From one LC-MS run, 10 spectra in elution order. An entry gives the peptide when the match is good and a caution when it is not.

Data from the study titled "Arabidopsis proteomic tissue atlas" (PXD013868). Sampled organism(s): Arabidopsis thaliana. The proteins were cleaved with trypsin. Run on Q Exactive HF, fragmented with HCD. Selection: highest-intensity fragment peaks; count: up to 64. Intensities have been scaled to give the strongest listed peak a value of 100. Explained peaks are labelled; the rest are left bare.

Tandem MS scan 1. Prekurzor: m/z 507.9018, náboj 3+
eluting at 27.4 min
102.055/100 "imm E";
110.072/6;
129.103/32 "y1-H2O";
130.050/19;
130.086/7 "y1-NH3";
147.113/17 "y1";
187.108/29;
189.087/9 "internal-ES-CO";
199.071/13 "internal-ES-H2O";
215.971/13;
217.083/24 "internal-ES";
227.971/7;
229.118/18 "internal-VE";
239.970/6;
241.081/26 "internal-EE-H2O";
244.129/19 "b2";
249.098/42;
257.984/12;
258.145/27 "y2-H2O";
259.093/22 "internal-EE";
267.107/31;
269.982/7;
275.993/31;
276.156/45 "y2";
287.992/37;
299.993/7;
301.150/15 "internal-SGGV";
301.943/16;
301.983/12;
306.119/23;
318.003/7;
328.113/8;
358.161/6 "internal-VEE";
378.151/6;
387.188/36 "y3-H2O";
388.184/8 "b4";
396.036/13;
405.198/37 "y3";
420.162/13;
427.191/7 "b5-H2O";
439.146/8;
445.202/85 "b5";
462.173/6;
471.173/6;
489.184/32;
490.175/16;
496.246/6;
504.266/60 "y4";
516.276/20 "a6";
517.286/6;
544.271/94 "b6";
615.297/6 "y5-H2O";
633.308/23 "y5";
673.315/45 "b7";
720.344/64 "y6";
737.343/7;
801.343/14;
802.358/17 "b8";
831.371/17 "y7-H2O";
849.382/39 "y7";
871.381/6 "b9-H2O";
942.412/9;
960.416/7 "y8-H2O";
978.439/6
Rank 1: KDSGGVEESEVEEK
Match confidence: 0.99
Monoisotopic mass: 1520.6842 Da | Precursor mass error: -0.4 ppm

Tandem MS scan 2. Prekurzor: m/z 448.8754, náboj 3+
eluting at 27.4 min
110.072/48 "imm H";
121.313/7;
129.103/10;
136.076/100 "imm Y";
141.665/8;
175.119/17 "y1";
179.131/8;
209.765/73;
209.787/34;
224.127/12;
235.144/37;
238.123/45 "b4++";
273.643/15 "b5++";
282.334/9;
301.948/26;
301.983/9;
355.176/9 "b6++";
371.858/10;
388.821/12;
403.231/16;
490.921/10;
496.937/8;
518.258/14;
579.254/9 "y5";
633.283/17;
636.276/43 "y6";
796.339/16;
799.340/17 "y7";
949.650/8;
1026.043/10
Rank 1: HLSHAYGSMADR
Match confidence: 0.90
Monoisotopic mass: 1343.6041 Da | Precursor mass error: +0.2 ppm

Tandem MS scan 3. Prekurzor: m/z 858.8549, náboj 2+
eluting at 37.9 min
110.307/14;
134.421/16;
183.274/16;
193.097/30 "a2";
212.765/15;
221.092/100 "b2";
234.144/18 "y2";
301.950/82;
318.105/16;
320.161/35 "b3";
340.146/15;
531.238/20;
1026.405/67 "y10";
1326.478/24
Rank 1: GYVANGEGDSETGDMSK
Match confidence: 0.90
Monoisotopic mass: 1715.6945 Da | Precursor mass error: +0.5 ppm

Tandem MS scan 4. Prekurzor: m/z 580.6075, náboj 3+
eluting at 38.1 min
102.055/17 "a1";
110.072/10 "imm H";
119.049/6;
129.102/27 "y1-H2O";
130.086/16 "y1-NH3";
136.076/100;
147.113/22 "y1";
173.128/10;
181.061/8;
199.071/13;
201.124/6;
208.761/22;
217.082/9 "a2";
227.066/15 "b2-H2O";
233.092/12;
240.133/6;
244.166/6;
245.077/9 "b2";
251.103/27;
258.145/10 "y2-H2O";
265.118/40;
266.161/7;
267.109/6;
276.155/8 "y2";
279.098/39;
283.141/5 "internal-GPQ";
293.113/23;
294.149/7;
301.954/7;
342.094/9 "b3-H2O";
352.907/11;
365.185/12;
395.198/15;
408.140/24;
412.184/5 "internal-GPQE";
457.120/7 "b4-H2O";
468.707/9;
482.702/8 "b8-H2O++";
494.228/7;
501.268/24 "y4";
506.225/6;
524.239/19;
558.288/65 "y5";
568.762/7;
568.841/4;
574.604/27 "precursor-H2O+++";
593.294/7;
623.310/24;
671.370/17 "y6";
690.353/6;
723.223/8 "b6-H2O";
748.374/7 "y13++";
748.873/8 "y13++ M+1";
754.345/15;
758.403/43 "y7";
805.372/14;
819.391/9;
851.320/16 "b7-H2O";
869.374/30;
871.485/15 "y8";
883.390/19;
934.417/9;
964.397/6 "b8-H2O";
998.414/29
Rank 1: EDDDEHKISIGPQEK
Match confidence: 0.99
Monoisotopic mass: 1738.8010 Da | Precursor mass error: -0.2 ppm
Apparently also in the isolation window: YDEMVETM(+15.99)K, charge 2, m/z 581.24; its peaks: b2 279.098, y2 294.149, y3 395.198, b3 408.140, y4 524.239, y5 623.310, y6 754.345, y7 883.390, y8 998.414

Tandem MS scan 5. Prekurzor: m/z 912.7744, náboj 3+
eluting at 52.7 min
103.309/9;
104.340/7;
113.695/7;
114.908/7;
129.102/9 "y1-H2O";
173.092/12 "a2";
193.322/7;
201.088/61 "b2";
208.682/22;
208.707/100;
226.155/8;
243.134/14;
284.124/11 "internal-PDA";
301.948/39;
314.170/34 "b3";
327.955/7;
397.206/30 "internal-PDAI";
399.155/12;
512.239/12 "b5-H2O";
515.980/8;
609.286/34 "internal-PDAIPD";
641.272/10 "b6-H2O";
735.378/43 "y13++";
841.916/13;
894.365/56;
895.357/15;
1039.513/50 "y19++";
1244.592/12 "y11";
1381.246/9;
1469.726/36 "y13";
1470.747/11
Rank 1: AELESEPDAIPDPKPETEPETKGEK
Match confidence: 0.60

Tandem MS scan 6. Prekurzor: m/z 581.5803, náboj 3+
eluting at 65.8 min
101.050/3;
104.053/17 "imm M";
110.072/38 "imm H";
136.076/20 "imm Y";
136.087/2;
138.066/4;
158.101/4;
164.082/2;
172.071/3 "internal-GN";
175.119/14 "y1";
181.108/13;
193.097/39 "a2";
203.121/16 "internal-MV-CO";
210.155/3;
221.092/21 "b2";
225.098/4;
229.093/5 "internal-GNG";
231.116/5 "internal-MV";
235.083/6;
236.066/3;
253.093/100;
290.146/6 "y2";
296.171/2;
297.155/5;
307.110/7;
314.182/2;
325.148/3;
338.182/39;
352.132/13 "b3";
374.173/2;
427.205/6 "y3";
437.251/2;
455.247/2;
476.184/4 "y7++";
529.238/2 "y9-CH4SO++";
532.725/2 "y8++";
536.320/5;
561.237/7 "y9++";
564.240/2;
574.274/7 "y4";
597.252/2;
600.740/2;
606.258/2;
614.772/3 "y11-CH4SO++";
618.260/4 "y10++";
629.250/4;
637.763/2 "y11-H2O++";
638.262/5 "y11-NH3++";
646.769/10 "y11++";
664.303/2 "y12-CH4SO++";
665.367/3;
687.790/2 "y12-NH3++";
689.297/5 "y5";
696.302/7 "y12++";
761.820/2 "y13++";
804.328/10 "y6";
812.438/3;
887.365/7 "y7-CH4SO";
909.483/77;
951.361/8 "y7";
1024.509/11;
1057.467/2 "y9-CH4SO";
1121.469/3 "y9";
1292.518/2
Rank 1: GYMVGNGLM(+15.99)DDFHDR
Match confidence: 0.99
Monoisotopic mass: 1741.7188 Da | Precursor mass error: +0.1 ppm
Apparently also in the isolation window: HDPFEVYVR, charge 2, m/z 581.29; its peaks: b2 253.093, y3 437.251, y4 536.320, y7 909.483, y8 1024.509

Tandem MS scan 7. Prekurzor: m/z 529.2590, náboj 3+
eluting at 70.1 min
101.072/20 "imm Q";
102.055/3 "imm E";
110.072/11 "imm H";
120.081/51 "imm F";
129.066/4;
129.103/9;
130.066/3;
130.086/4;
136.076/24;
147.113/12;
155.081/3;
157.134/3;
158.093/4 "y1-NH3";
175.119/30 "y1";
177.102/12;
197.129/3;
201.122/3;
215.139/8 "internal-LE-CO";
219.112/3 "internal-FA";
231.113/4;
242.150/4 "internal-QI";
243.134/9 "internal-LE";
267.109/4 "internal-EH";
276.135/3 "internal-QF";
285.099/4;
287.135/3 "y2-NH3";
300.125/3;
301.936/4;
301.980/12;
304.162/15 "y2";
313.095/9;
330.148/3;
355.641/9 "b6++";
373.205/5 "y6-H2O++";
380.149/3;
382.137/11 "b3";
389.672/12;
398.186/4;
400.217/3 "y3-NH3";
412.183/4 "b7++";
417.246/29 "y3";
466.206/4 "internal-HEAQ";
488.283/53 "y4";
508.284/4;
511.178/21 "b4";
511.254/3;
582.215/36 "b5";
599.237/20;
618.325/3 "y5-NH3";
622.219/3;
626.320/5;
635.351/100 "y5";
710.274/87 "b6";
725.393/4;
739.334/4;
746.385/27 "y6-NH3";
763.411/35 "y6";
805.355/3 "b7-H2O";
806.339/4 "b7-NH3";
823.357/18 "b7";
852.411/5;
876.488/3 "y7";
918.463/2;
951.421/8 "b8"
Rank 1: DEHEAQIQFALER
Match confidence: 0.99
Monoisotopic mass: 1584.7532 Da | Precursor mass error: +1.2 ppm

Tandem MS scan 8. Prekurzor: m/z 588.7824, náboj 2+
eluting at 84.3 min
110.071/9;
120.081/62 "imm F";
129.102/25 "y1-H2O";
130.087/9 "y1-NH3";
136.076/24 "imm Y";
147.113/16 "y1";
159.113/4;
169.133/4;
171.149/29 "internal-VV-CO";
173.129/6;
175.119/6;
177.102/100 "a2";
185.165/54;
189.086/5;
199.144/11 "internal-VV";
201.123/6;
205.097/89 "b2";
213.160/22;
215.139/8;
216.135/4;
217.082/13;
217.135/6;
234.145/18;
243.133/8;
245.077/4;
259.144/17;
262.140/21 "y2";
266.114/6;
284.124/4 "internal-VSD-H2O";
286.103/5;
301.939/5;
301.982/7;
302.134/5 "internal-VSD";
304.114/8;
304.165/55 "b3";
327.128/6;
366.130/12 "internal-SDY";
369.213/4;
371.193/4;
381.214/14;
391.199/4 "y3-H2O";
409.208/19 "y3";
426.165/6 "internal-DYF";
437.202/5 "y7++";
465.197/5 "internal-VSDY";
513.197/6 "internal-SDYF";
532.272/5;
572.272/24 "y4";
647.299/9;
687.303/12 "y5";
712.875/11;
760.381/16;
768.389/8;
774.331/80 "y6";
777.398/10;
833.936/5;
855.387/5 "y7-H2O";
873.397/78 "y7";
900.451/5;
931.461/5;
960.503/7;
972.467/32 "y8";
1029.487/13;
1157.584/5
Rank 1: GFVVSDYFDK
Match confidence: 0.99
Monoisotopic mass: 1175.5499 Da | Precursor mass error: +0.3 ppm

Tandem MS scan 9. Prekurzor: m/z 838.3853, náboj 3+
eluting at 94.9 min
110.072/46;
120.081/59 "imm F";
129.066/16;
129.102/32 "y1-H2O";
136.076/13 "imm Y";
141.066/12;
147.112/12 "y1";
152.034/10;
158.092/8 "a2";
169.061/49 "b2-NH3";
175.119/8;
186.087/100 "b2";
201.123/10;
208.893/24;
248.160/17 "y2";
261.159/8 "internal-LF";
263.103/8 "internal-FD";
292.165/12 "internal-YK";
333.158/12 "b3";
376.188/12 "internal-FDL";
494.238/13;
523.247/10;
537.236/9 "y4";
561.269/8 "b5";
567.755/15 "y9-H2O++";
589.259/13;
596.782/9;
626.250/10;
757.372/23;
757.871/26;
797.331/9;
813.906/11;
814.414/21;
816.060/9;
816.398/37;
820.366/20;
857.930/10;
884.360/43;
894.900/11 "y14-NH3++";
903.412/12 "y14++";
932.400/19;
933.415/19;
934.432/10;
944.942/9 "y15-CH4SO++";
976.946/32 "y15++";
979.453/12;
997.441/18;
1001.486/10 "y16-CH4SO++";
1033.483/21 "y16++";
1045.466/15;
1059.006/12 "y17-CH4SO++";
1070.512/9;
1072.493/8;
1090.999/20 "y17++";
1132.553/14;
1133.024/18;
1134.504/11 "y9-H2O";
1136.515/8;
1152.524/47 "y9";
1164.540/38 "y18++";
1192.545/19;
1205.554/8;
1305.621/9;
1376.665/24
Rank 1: GQFDLFQSM(+15.99)YKPFLEEC(+57.02)ETK
Match confidence: 0.90
Monoisotopic mass: 2512.1290 Da | Precursor mass error: +2.0 ppm

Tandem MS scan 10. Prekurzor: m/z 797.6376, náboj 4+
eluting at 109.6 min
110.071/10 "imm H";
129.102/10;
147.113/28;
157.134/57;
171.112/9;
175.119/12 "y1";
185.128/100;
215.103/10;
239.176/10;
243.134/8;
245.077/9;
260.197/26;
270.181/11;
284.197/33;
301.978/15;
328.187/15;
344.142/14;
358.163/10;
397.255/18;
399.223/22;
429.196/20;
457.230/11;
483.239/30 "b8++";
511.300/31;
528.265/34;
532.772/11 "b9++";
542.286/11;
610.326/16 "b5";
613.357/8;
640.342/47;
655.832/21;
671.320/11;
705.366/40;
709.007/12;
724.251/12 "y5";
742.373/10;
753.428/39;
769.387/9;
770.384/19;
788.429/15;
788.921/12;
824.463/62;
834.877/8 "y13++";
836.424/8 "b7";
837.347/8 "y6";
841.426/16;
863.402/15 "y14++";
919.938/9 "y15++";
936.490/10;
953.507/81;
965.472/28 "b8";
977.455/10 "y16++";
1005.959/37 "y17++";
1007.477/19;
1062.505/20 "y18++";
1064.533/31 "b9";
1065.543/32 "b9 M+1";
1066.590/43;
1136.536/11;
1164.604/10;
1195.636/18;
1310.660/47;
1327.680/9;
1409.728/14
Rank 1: DQRPLPEEVIGDIGEHLTTIHLNC(+57.02)C(+57.02)DR
Match confidence: 0.90
Monoisotopic mass: 3186.5186 Da | Precursor mass error: +0.8 ppm